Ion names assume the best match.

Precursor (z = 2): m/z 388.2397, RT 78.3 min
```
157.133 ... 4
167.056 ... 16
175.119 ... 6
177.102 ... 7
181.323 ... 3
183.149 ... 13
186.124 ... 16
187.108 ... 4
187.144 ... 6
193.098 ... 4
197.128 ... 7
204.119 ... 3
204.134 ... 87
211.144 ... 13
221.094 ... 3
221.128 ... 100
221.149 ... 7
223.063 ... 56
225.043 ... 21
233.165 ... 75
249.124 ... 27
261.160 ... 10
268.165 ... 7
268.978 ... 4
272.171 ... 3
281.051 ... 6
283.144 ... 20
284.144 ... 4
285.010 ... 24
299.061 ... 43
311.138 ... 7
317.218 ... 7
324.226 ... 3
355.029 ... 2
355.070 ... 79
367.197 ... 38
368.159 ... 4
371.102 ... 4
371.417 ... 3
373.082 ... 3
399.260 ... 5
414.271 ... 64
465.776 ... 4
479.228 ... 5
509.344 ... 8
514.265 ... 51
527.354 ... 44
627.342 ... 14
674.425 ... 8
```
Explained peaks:
204.134 → y2 +GK
317.218 → y3 +L
414.271 → y4 +P
527.354 → y5 +L
674.425 → y6 +F
249.124 → b2 +TF
186.124 → y2-H2O
187.108 → y2-NH3
221.128 → a2
268.165 → int(PLG)
324.226 → int(LPL)
Top hit: TFLPLGK
Est. probability: 99%
Modifications: none; Molecular formula: C38H62N8O9; Error: +1.1 ppm; Cleavages seen: 5 of 6; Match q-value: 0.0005; Protein's organism: Aquifex aeolicus

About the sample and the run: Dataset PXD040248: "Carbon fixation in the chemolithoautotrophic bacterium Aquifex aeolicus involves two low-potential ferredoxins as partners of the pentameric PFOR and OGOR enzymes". The sample analysed here came from Aquifex aeolicus. Sample conditions: strain: VF5; material: cells; medium: SME mineral medium with H2/CO2 and thiosulfate; time: late exponential phase; extract: soluble fraction. The digestion used trypsin. Instrument: Q Exactive (fragmentation by HCD).